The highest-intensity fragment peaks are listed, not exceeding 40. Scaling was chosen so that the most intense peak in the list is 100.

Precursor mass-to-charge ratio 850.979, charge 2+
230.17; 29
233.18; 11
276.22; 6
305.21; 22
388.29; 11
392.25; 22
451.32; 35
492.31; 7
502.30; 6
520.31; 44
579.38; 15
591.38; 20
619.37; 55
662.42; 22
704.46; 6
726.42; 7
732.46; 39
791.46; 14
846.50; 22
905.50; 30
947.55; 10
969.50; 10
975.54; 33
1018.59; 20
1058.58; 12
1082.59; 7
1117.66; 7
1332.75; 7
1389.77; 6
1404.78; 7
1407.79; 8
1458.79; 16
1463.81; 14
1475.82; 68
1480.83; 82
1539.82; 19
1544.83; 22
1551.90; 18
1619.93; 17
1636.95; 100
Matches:
1. (+304.21)-SQVINEM(+15.99)QK(+304.21), 99%
Molecular formula: C60[13C]14H127N15[15N]4O23S
Taxon: Homo sapiens
Observed mass: 1699.943 Da
Order not shown by the fragments: none
Annotated peaks: cleaved tag at 305.21 | b1 at 392.25 | y1 at 451.32 | a2 at 492.31 | b2-H2O at 502.30 | b2 at 520.31 | y2 at 579.38 | a3 at 591.38 | b3 at 619.37 | y3-CH4SO at 662.42 | a4 at 704.46 | y3 at 726.42 | b4 at 732.46 | y4-CH4SO at 791.46 | b5 at 846.50 | y5-CH4SO at 905.50 | a6 at 947.55 | y5 at 969.50 | b6 at 975.54 | y6-CH4SO at 1018.59 | b7-CH4SO at 1058.58 | y6 at 1082.59 | y7-CH4SO at 1117.66

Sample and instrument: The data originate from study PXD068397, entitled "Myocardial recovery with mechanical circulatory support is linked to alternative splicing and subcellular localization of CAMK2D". The specimen is from Homo sapiens. Proteolytic enzyme: trypsin. Recorded on Q Exactive HF-X. Peaks come from MaxQuant's processed lists, in which most multiply charged fragments are given as 1+.